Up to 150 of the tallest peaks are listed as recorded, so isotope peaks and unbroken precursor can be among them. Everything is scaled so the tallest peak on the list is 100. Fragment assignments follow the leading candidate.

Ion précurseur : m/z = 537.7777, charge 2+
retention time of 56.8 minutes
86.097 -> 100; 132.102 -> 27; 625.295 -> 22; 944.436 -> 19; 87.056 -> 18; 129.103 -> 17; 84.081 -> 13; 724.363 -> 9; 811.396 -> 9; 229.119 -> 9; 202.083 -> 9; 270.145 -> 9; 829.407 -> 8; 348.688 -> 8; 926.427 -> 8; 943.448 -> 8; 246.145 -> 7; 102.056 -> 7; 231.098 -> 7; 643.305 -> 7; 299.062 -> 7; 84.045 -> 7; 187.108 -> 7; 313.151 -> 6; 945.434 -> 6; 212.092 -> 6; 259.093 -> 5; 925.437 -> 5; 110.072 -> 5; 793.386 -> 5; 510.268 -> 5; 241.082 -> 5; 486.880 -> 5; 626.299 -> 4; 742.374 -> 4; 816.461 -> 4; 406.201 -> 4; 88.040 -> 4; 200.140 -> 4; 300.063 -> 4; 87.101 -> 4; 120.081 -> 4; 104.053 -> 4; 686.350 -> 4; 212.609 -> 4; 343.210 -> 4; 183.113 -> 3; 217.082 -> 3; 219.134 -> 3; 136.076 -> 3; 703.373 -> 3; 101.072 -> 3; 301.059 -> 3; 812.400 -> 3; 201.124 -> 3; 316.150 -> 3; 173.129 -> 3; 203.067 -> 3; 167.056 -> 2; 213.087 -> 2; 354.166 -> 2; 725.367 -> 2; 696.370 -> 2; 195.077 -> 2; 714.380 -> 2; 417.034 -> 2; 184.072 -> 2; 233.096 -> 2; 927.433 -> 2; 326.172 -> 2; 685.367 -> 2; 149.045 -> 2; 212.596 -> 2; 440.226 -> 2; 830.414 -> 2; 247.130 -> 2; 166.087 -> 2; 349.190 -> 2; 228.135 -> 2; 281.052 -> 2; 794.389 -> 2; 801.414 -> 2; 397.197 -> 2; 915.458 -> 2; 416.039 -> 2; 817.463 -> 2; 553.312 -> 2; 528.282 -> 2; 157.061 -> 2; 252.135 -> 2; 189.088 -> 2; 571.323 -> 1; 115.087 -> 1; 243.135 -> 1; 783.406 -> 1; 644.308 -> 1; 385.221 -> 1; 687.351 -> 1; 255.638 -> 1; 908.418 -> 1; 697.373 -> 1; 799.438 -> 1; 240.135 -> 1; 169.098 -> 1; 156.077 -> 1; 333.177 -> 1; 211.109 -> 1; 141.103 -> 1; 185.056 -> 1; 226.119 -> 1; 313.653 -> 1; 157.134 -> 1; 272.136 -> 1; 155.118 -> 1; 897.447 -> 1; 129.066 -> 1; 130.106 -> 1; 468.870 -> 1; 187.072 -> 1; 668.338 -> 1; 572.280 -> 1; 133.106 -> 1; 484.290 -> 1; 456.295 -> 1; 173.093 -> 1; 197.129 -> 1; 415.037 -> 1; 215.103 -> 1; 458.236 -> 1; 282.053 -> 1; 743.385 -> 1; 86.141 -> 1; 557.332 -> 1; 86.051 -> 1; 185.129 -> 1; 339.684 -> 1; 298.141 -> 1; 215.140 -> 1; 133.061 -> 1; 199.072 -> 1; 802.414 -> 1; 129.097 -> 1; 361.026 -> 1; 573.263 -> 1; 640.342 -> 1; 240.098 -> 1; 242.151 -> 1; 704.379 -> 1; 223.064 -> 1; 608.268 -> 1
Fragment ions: 132.10 -> y_1; 246.15 -> y_2; 333.18 -> y_3; 703.37 -> y_6; 816.46 -> y_7; 259.09 -> b_2; 528.28 -> b_4; 643.31 -> b_5; 742.37 -> b_6; 829.41 -> b_7; 943.45 -> b_8; 228.14 -> y_2-H2O; 229.12 -> y_2-NH3; 316.15 -> y_3-NH3; 685.37 -> y_6-H2O; 686.35 -> y_6-NH3; 799.44 -> y_7-NH3; 241.08 -> b_2-H2O; 354.17 -> b_3-H2O; 510.27 -> b_4-H2O; 255.64 -> b_4-H2O²⁺; 625.30 -> b_5-H2O; 313.15 -> b_5-H2O²⁺; 724.36 -> b_6-H2O; 811.40 -> b_7-H2O; 406.20 -> b_7-H2O²⁺; 925.44 -> b_8-H2O; 926.43 -> b_8-NH3; 102.06 -> a_1; 231.10 -> a_2; 714.38 -> a_6; 801.41 -> a_7; 915.46 -> a_8; 169.10 -> int(VS-H2O); 184.07 -> int(SN-H2O); 187.11 -> int(VS); 202.08 -> int(SN); 215.10 -> int(DV); 215.14 -> int(EI-CO); 243.14 -> int(EI); 272.14 -> int(RD); 385.22 -> int(IRD); 458.24 -> int(RDVS); 484.29 -> int(IRDV); 84.05 -> Imm-E-H2O; 86.10 -> Imm-L/I; 87.06 -> Imm-N; 88.04 -> Imm-D; 87.10 -> Imm-L/I isotope; 133.11 -> y_1 isotope; 313.65 -> b_5-H2O²⁺ isotope; 626.30 -> b_5-H2O isotope; 644.31 -> b_5 isotope; 687.35 -> y_6-NH3 isotope; 704.38 -> y_6 isotope; 725.37 -> b_6-H2O isotope; 802.41 -> a_7 isotope; 812.40 -> b_7-H2O isotope; 817.46 -> y_7 isotope; 830.41 -> b_7 isotope; 927.43 -> b_8-NH3 isotope
Suggested sequence: EEIRDVSNL
Probability: 99%
Not ruled out: none found
Elemental formula: C44H75N13O18
Calculated mass: 1073.5353 Da
Precursor mass error: +5.2 ppm
Share of listed intensity explained: 62%
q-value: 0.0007
Protein: Integral membrane protein 2A (ITM2A, O43736)
Organism: Homo sapiens

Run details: The sample was obtained from Homo sapiens. The sample: strain: HAP1; material: cultured cells; extract: HLA class I immunopeptides (W6/32 immunoprecipitation). No protease was added before measurement. Mass spectrometer: Q Exactive HF. Fragmentation method: HCD.